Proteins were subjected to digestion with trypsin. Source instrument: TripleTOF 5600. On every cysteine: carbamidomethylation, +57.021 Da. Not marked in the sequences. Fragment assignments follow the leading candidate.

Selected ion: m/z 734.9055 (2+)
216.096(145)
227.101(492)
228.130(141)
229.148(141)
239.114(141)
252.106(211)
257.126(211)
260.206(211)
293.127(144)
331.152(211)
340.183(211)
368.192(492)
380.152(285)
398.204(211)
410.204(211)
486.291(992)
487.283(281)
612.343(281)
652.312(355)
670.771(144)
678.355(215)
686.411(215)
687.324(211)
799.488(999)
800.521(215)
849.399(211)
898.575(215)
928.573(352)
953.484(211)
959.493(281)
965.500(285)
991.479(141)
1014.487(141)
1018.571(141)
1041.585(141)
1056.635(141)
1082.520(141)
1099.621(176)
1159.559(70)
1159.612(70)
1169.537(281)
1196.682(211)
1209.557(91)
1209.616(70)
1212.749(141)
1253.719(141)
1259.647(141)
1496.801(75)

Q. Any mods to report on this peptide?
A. No modifications to list.

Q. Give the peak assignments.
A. y4 at 486.291 | y6 at 686.411 | y7 at 799.488 | y8 at 898.575 | y10 at 1099.621 | y11 at 1196.682 | y12 at 1253.719 | b3 at 216.096 | b13 at 1209.616 | b8-H2O at 652.312 | b11-H2O at 965.500 | internal PEI at 340.183 | internal PSNV at 398.204

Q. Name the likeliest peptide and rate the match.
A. SGAGPSNVLTVPEIK, 99%

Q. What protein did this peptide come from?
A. Nucleophosmin (A0A8C7NK42), residues 257 to 271; the same sequence is also encoded elsewhere (other genes: 5).

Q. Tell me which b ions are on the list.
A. b3 and b13.